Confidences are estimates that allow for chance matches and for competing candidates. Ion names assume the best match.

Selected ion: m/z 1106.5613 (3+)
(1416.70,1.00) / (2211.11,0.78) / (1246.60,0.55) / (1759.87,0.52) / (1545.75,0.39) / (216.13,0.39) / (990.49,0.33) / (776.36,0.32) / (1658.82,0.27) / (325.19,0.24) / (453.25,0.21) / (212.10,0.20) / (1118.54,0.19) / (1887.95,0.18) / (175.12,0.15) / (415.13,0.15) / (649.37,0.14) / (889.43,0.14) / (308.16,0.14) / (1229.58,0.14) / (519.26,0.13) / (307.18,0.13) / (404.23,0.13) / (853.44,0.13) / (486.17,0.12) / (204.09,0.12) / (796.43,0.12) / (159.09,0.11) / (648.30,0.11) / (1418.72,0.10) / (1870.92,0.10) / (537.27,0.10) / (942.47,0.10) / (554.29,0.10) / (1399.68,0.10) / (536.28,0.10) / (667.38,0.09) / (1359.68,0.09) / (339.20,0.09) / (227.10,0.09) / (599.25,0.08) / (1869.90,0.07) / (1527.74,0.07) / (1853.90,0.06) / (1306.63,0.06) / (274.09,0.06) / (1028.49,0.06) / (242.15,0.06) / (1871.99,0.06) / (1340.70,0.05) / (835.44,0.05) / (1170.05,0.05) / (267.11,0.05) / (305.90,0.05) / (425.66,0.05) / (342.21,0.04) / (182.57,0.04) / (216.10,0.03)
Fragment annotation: none made
Top candidate: unidentified

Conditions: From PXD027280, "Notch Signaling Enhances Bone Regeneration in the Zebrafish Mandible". The analysed material came from Danio rerio. Sample conditions: material: regenerating mandible tissue. The digest was prepared with trypsin. The data come from Q Exactive HF. These are deconvoluted peaks, so an ion of higher charge, the precursor included, can appear at its 1+ m/z.